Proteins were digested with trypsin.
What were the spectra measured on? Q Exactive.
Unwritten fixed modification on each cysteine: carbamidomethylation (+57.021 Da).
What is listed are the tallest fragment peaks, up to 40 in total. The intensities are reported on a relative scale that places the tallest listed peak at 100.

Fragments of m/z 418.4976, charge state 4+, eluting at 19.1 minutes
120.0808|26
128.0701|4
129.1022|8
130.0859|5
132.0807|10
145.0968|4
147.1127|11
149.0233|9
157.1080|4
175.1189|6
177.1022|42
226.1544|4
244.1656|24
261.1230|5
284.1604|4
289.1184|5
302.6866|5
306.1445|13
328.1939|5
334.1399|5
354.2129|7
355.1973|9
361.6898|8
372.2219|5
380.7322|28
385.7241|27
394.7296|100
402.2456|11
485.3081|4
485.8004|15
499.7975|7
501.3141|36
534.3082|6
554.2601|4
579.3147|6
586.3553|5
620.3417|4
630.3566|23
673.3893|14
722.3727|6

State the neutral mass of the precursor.
Taking the proton mass 1.00728 off the m/z and then multiplying by 4 gives 1669.961 Da.

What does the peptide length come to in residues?
The peptide has 15 residues.

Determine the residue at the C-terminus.
K (lysine).

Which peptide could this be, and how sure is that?
RPPRPPSPISTIQPK
Est. probability: 99%
Other candidates: none

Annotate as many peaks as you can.
- 147.1127: y1
- 244.1656: y2
- 372.2219: y3
- 485.3081: y4
- 586.3553: y5
- 673.3893: y6
- 534.3082: y10++
- 302.6866: b5++
- 394.7296: b7++
- 499.7975: b9++
- 129.1022: y1-H2O
- 130.0859: y1-NH3
- 226.1544: y2-H2O
- 354.2129: y3-H2O
- 355.1973: y3-NH3
- 328.1939: y6-H2O++
- 385.7241: b7-H2O++
- 579.3147: PPSPIS internal

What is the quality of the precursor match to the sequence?
m/z calculated: 418.4980. Resulting error: -0.9 ppm.

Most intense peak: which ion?
The peak at m/z 394.7296 comes from b7++, that is, the first 7 residues (RPPRPPS), charge 2+.